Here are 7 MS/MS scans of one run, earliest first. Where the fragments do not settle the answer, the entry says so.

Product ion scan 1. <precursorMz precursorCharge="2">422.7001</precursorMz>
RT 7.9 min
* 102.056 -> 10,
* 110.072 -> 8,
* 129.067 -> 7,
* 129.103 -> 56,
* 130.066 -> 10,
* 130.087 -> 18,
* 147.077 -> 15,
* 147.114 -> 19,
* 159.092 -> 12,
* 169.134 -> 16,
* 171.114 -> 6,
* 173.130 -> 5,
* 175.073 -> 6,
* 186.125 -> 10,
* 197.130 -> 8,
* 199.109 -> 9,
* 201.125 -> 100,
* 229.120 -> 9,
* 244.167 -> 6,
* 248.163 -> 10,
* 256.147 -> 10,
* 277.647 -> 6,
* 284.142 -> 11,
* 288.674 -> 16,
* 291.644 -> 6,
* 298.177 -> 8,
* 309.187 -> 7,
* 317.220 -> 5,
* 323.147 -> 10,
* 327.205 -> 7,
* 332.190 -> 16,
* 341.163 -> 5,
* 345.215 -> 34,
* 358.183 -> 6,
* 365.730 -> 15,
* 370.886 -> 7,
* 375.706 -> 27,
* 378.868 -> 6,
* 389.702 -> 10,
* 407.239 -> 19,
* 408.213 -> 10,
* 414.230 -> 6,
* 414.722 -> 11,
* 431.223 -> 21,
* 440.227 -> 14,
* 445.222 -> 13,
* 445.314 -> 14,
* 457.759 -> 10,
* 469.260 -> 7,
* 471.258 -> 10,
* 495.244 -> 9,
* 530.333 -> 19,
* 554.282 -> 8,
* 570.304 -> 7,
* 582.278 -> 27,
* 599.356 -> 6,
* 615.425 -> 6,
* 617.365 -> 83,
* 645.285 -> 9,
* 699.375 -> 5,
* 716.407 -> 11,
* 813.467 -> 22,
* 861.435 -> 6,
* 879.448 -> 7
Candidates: unknown
Neutral mass: 843.386 Da

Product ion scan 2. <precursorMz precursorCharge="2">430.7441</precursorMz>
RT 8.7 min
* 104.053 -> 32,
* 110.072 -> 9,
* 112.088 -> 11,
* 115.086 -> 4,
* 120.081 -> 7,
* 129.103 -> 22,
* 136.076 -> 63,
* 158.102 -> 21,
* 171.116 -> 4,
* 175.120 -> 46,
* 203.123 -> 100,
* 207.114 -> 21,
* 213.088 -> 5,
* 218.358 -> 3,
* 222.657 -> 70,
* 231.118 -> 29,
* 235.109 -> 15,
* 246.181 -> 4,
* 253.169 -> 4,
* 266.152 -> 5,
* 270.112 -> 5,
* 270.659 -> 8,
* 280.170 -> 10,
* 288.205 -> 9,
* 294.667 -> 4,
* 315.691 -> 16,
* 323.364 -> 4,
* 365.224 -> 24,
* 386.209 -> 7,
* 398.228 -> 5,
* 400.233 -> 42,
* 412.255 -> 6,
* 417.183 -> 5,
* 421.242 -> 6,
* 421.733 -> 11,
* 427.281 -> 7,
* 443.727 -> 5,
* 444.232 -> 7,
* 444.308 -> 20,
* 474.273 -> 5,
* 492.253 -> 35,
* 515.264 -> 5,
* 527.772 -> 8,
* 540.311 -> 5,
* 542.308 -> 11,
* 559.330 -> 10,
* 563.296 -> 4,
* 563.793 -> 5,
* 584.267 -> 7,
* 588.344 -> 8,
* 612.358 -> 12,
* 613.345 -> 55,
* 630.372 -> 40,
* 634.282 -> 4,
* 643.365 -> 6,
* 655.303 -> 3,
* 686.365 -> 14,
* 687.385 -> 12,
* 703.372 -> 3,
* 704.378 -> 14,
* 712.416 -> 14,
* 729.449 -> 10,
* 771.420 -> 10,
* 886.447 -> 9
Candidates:
* MVADIRR, 80%
* something else, 20%
Neutral mass: 859.474 Da
Ions assigned:
imm M 104.05
imm R-NH3 112.09
int VA 171.12
y1 175.12
a2 203.12
b2 231.12
y4^2+ 280.17
y5^2+ 315.69
y6^2+ 365.22
b4 417.18
parent-H2O^2+ 421.73
y3-NH3 427.28
y3 444.31
y4-NH3 542.31
y4 559.33
y5-H2O 612.36
y5-NH3 613.35
y5 630.37
b6 686.37
y6-NH3 712.42
y6 729.45
Likely interfering peptide: YAAPDGAKDPAGR (3+, m/z 430.22): b2 235.11, y4 400.23, y5 515.26, y8 771.42, y9 886.45

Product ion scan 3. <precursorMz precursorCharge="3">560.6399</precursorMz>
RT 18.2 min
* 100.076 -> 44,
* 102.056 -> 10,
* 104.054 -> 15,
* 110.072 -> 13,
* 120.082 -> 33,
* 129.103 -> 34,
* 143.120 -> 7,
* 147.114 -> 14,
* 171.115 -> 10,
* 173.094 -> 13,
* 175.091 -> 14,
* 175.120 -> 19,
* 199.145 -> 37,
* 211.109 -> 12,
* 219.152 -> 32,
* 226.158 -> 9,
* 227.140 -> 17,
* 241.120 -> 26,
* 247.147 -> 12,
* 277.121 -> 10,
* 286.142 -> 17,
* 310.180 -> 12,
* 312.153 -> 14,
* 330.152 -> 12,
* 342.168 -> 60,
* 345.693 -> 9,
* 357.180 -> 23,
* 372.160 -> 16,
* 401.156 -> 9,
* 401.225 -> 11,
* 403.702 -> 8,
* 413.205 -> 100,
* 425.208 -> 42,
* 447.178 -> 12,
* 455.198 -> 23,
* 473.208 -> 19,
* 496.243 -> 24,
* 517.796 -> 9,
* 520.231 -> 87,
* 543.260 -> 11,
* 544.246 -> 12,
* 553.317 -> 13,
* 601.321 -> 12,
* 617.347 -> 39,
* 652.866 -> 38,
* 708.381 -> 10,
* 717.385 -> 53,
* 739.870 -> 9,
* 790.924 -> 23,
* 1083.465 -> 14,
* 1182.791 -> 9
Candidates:
* VFEAQAAGPLHDRLR, 99%
Calculated monoisotopic mass: 1678.8903 Da
Mass error: +4.5 ppm
Cleavages seen: 7 of 14
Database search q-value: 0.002
Source protein: Class I SAM-dependent methyltransferase (C3Y92_01055, A0A4P6HJD0)
Neutral mass: 1678.898 Da
Ions assigned:
imm E 102.06
imm H 110.07
imm F 120.08
y1 175.12
a2 219.15
b2 247.15
y9^2+ 517.80
y10^2+ 553.32
y11^2+ 617.35
y12^2+ 652.87
y13-H2O^2+ 708.38
y13^2+ 717.39
y14^2+ 790.92

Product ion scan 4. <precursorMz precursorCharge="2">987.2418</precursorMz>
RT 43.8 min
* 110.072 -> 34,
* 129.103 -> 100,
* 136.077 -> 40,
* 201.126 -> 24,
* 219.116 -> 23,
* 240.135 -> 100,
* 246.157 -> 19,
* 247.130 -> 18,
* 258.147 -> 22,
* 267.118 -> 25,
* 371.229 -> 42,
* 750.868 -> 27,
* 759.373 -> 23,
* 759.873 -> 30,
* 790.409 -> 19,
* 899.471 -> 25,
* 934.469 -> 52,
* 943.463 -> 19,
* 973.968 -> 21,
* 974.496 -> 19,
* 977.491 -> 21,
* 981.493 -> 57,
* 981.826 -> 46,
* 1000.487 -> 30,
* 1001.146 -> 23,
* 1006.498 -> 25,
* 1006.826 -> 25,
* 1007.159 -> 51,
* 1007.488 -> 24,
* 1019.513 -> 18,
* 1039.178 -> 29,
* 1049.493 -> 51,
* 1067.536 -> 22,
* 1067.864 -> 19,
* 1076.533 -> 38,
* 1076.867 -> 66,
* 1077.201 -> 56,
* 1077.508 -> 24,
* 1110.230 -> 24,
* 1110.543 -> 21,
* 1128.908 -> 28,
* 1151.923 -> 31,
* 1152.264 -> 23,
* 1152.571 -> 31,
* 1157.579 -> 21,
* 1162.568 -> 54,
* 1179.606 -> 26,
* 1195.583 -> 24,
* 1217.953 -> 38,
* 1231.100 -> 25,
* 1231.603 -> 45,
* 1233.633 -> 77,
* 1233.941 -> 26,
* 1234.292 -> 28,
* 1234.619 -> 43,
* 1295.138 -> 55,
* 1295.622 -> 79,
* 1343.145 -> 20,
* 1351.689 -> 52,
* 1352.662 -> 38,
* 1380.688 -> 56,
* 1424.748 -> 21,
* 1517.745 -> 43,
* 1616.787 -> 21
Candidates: unassigned
Neutral mass: 1972.469 Da

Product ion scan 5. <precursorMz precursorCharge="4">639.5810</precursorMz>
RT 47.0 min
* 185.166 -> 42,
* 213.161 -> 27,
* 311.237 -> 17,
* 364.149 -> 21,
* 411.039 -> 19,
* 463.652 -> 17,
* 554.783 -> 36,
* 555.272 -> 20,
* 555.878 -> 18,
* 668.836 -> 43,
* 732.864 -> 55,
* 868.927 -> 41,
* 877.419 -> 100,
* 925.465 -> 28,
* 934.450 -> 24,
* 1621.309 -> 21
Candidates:
* IVESFLIGTMQVENFMTHFRR, 90%
Calculated monoisotopic mass: 2554.2825 Da
Mass error: +4.9 ppm
Cleavages seen: 5 of 20
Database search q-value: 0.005
Source protein: DRTGG domain-containing protein (C3Y92_14175, A0A4P6HNG3)
Neutral mass: 2554.295 Da
Ions assigned:
a2 185.17
b2 213.16
int ESF 364.15
y8^2+ 554.78
y10^2+ 668.84
y11^2+ 732.86
y14^2+ 877.42

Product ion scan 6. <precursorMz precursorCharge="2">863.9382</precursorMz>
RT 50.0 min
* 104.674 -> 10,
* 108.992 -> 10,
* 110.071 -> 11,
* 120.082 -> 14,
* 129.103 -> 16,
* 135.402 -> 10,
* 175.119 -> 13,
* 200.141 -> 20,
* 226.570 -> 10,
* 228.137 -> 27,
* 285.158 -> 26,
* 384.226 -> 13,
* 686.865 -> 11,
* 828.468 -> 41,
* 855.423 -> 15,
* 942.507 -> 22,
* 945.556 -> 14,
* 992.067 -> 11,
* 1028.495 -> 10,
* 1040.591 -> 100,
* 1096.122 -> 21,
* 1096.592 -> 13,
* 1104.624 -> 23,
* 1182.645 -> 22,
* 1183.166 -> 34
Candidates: none found
Neutral mass: 1725.862 Da

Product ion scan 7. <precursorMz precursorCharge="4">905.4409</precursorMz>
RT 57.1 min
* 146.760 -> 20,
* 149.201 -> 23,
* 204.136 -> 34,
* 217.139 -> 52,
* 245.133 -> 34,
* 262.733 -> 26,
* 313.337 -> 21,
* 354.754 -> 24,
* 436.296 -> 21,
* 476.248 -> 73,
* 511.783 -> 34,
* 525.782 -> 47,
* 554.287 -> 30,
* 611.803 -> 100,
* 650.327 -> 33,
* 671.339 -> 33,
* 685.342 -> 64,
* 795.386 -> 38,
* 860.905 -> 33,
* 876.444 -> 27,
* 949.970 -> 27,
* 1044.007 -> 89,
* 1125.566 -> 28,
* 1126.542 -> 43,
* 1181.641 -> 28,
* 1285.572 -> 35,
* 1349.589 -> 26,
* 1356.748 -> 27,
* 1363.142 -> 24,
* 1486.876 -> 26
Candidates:
* MIIGRDHAGVGDFYGMFEAQEIFDRIPYADGK, 90%
Calculated monoisotopic mass: 3617.7072 Da
Mass error: +7.5 ppm
Cleavages seen: 13 of 31
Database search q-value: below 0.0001
Source protein: sulfate adenylyltransferase (sat, A0A4P6HMC6)
Neutral mass: 3617.734 Da
Ions assigned:
y2 204.14
a2 217.14
b2 245.13
b9^2+ 476.25
b10^2+ 525.78
b11^2+ 554.29
b12^2+ 611.80
y6 650.33
b13^2+ 685.34
b15^2+ 795.39
b16^2+ 860.91
y15^2+ 876.44
y16^2+ 949.97
y18^2+ 1044.01
y24^2+ 1363.14

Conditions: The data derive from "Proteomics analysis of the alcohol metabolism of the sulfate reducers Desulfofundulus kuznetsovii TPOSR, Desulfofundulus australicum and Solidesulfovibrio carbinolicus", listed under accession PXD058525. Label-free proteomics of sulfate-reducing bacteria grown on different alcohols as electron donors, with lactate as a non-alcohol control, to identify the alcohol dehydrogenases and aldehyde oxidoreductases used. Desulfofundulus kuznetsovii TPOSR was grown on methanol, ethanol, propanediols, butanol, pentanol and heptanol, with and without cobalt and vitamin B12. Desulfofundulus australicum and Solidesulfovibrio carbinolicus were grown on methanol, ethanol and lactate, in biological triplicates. Sample conditions: material: cells; genotype: wild type; treatment: electron donor: ethanol; dose: 20 mM; medium: sulfate basal medium with cobalt and vitamin B12; time: mid-exponential phase. The digestion used trypsin. How were the spectra acquired? On Orbitrap Exploris 480, using HCD.